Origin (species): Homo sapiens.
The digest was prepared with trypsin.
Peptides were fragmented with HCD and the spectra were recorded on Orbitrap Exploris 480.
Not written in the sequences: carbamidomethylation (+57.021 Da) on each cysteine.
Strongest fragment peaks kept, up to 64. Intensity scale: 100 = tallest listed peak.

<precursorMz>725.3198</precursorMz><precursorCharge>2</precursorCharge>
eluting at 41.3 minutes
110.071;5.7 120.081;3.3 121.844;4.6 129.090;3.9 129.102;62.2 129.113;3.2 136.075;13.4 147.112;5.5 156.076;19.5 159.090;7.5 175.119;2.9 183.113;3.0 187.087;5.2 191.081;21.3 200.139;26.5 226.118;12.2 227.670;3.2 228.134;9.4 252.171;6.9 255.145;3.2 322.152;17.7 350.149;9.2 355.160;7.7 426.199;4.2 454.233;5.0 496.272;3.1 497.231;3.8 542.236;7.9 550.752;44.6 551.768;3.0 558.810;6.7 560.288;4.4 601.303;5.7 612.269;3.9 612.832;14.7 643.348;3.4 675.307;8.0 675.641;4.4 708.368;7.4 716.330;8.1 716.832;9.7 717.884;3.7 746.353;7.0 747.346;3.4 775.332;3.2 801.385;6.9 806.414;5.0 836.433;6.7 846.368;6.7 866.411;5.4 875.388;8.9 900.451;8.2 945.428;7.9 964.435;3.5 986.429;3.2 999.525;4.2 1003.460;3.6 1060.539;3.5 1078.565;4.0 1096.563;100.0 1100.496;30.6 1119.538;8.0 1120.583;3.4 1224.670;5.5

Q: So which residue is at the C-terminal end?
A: Histidine (H)

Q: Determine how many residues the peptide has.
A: The peptide has 12 residues.

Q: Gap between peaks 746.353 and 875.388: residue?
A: A residue mass of 129.043, that of glutamate (E), matches the observed gap of 129.035.

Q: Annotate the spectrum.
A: 156.076 -> y1, 255.145 -> y2, 675.307 -> y6, 746.353 -> y7, 875.388 -> y8, 1100.496 -> y10, 550.752 -> y10^2+, 350.149 -> b2, 775.332 -> b6, 542.236 -> y10-17^2+, 322.152 -> a2, 747.346 -> a6, 355.160 -> internal PQE, 426.199 -> internal PQEA, 110.071 -> Imm-H, 136.075 -> Imm-Y, 159.090 -> Imm-W

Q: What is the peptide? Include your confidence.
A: YWPQEAGEYAVH (0.99)